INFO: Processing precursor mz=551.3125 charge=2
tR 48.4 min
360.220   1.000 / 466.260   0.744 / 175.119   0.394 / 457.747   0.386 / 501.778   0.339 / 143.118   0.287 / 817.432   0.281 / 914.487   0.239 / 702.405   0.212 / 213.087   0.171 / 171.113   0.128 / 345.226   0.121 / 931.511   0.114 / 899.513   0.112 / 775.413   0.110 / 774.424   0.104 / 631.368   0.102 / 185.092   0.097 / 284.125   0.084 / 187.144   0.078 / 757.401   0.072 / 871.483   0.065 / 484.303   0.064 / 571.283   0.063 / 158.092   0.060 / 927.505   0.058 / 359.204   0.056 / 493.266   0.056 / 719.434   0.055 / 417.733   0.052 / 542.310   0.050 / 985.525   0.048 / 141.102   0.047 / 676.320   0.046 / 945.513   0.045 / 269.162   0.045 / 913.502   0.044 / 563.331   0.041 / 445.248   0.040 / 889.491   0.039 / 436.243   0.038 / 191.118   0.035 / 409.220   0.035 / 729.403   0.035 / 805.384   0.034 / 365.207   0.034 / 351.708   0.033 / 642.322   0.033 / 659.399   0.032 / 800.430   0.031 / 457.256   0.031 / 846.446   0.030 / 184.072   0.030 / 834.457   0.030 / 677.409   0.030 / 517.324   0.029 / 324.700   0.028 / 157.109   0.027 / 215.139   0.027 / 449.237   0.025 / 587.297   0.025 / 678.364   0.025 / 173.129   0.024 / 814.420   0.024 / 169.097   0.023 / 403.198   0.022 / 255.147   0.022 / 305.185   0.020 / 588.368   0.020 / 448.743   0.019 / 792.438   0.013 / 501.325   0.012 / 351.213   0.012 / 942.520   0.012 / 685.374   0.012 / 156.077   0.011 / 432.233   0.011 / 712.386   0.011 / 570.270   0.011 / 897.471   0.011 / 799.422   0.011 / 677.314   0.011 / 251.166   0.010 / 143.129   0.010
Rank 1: VAPDAFRGLR
ID confidence: almost certain
Modified residues: none
Elemental formula: C49H80N16O13
Calculated mass: 1100.6091 Da
Precursor error: +1.2 ppm
Share of listed intensity explained: 80%
Cleavages seen: 9 of 9
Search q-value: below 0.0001
Species: Equus caballus
Neutral mass: 1100.610 Da
Order taken from the database: none
Peak labels: 141.10: internal-AP-CO; 143.12: a2; 157.11: y1-H2O; 158.09: y1-NH3; 169.10: internal-AP; 171.11: b2; 175.12: y1; 185.09: internal-PD-CO; 213.09: internal-PD; 284.13: internal-APD; 324.70: y5(2+); 345.23: y3; 351.71: y6-NH3(2+); 360.22: y6(2+); 409.22: y7-NH3(2+); 417.73: y7(2+); 432.23: internal-AFRG; 457.26: y8-H2O(2+); 457.75: y8-NH3(2+); 466.26: y8(2+); 484.30: y4-NH3; 493.27: y9-NH3(2+); 501.33: y4; 501.78: y9(2+); 542.31: precursor-H2O(2+); 587.30: internal-PDAFR; 631.37: y5-NH3; 702.41: y6-NH3; 719.43: y6; 729.40: a7; 757.40: b7; 814.42: b8; 817.43: y7-NH3; 834.46: y7; 899.51: a9; 913.50: y8-H2O; 914.49: y8-NH3; 927.51: b9; 931.51: y8; 985.53: y9-NH3

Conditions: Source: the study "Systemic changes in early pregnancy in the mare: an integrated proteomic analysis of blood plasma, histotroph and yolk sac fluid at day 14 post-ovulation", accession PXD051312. Biological source: Equus caballus. Enzymatic digestion was performed using trypsin. Peptide fragmentation: HCD.